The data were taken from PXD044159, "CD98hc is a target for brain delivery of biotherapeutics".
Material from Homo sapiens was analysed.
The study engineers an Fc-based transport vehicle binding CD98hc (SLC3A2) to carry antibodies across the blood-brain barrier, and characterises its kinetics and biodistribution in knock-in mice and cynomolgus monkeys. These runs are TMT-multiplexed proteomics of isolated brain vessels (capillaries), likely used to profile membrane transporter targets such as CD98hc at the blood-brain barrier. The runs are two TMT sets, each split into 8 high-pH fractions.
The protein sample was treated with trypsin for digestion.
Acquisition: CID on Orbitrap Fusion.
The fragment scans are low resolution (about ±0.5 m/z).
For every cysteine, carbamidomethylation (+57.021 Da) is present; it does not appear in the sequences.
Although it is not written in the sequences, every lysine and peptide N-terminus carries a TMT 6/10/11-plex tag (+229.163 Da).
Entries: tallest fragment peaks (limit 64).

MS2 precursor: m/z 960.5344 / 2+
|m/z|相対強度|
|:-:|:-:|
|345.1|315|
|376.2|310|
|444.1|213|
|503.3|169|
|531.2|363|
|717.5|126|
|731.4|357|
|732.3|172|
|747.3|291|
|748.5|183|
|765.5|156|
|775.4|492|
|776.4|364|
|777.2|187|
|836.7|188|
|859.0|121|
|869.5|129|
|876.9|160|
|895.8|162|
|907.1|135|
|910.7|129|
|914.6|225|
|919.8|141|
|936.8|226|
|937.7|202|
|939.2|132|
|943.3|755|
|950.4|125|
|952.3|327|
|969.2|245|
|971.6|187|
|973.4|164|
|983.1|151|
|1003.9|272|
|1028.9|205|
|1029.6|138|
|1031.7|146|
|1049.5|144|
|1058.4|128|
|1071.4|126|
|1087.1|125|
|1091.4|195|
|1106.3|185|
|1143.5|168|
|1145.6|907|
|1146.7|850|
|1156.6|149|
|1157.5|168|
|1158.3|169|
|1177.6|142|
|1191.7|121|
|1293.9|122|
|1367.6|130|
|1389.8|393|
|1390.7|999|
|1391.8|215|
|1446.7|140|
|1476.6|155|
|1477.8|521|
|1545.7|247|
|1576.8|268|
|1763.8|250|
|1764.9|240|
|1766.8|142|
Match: DVSPFPVNAGMTVK, 99%
PTMs: only the fixed ones
Calculated monoisotopic mass: 1919.0592 Da
Precursor mass error: -2.6 ppm
Intensity explained: 24%
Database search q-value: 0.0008
From protein: Dedicator of cytokinesis protein 9 (DOCK9, Q9BZ29)
Position in protein: 1184-1197
Taxon: Homo sapiens
Residues the ladder does not order: P4-F5, P6-V7, N8-A9, G10-V13
Marked peaks: b1 at 345.1 | y1 at 376.2 | b2 at 444.1 | a3 at 503.3 | b3 at 531.2 | b5 at 775.4 | prec-NH3²⁺ at 952.3 | b7 at 971.6 | y9 at 1145.6 | b9 at 1156.6 | y11 at 1389.8